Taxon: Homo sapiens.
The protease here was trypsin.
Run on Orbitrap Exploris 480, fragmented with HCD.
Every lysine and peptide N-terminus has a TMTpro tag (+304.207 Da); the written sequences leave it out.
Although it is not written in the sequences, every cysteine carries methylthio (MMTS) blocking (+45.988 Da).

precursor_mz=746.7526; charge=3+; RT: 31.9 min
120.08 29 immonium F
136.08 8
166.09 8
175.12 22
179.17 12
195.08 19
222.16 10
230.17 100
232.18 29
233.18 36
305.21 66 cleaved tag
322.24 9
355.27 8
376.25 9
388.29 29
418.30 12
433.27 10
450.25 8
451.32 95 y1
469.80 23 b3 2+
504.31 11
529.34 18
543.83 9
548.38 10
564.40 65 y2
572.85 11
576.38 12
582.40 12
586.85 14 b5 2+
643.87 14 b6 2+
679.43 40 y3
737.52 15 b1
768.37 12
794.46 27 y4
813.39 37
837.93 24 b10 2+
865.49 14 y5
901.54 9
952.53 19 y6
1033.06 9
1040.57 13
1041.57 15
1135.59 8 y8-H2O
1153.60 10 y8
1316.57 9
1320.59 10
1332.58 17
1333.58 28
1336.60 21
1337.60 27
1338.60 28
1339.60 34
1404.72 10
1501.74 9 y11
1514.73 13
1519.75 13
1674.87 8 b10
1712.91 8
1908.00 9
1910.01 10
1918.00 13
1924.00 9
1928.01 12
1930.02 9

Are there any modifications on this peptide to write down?
No modifications to list.

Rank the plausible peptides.
KSNFSNSADDIK (confident, 99%)

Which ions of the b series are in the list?
b1, b3, b5, b6 and b10.

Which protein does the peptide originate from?
Chromobox protein homolog 5 (CBX5, P45973), residues 91 to 102.

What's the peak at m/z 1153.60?
m/z 1153.60: y8, the last 8 residues (SNSADDIK), charge 1+.